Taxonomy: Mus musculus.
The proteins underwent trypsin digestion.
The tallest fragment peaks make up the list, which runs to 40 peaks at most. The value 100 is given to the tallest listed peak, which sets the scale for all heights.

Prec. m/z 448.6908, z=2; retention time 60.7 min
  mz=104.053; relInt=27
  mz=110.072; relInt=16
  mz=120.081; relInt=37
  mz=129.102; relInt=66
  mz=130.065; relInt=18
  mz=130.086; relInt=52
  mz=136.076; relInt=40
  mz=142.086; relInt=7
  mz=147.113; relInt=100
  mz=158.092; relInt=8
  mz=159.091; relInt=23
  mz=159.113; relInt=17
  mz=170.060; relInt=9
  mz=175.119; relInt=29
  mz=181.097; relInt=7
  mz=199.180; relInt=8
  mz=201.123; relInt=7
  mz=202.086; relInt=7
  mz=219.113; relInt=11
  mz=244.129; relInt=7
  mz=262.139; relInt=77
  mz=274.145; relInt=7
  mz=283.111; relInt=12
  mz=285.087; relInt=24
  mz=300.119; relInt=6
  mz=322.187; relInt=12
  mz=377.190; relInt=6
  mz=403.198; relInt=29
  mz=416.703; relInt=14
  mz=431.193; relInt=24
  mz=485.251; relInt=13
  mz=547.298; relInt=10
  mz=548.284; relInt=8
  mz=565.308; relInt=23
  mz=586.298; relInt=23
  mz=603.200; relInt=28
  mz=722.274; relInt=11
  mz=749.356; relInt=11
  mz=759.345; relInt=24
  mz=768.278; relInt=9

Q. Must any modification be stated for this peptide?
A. Yes, modified as follows: cyclised carbamidomethylation on C1.

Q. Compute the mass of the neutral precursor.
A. Subtract 1.00728 from the m/z and multiply the result by 2: 895.367 Da.

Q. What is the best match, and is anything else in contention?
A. C(pyrocam)GMDRFK (90%)

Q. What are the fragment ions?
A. 104.053 imm M, 120.081 imm F, 129.102 y1-18, 130.086 y1-17, 147.113 y1, 377.190 y6^2+, 547.298 y4-18, 548.284 y4-17, 565.308 y4, 603.200 b5

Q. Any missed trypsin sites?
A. 1 left uncut: after R5.